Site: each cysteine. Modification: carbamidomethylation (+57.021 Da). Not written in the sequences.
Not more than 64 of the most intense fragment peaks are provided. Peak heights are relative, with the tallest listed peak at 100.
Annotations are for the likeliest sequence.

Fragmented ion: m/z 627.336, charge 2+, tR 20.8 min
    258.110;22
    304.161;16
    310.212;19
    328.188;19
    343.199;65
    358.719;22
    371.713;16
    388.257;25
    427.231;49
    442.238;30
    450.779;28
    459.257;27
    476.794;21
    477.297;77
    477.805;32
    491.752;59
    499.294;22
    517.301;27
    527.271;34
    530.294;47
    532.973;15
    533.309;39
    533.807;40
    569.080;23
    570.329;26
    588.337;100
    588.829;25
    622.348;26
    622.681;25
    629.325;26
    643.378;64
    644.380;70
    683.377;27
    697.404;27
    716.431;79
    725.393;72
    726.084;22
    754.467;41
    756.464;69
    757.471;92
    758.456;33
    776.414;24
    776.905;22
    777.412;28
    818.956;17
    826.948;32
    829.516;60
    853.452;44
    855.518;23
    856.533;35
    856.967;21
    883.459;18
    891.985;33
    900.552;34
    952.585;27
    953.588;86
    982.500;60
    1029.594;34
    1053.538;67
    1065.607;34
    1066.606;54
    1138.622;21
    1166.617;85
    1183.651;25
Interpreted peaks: y5 at 459.257, y6 +A at 530.294, y7 +I at 643.378, y8 +I at 756.464, y10 +PV at 952.585, y10²⁺ at 476.794, b8-H2O at 777.412
Top candidate: GDEPVIIAGASPK 0.90
Calculated monoisotopic mass: 1252.6663 Da; Matched intensity: 11%; Species: Myxococcus xanthus
Probable co-eluting peptide: VADRPSVQEALKAEGLAK (3+, m/z 628.02): y4 at 388.257, b4 at 442.238, y5 at 517.301, y6 at 588.337, y7 at 716.431, b7 at 725.393, y8 at 829.516, b8 at 853.452, y9 at 900.552, b9 at 982.500, y10 at 1029.594, b10 at 1053.538, b11 at 1166.617

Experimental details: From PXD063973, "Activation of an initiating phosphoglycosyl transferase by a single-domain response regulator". Species of origin: Myxococcus xanthus DK 1622. The study asks how the phosphorylated single-domain response regulator EpsW activates exopolysaccharide biosynthesis in Myxococcus xanthus. It compares whole-cell proteomes of an epsW deletion mutant and wild type, and uses MiniTurbo proximity labelling (mTurbo-EpsW versus an sfGFP-mTurbo control) in wild type, difE and difD difG mutant backgrounds to find EpsW interaction partners. Recorded for this sample: strain: DK1622 background; material: cells. Digested with trypsin. The instrument in this experiment was Orbitrap Exploris 480; ions were fragmented by HCD.